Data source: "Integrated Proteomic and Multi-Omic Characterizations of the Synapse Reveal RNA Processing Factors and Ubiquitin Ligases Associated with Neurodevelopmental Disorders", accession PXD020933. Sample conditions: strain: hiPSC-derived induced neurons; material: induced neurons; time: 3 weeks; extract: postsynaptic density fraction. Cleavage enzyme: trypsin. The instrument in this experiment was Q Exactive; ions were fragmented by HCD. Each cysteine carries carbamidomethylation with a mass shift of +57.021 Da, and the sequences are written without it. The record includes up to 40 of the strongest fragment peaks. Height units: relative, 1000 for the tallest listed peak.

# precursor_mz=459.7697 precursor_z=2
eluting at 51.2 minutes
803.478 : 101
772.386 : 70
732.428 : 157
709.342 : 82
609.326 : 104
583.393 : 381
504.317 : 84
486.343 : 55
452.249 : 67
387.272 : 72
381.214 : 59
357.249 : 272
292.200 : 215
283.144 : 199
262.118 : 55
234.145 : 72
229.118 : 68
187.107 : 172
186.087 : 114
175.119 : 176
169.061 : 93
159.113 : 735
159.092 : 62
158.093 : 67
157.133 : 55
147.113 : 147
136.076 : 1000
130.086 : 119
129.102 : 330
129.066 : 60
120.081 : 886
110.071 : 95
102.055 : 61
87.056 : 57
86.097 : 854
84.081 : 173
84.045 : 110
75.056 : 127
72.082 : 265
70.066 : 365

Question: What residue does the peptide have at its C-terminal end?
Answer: Lysine, K.

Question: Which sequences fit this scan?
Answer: SVEVFPLK (99%)

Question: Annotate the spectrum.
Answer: immonium P at 70.066 | immonium V at 72.082 | immonium E-18 at 84.045 | immonium K-17 at 84.081 | immonium L/I at 86.097 | immonium E at 102.055 | immonium F at 120.081 | y1-18 at 129.102 | y1-17 at 130.086 | y1 at 147.113 | a2 at 159.113 | b2 at 187.107 | VE internal at 229.118 | y3 at 357.249 | y4 at 504.317 | y6 at 732.428

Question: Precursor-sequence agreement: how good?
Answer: From the calculated m/z, 459.7684, an error of +2.9 ppm follows.

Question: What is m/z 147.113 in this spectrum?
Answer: For m/z 147.113, the assignment is y1: the last residue (K), charge 1+.

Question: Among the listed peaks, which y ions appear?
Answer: y1, y3, y4 and y6.

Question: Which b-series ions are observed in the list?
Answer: b2.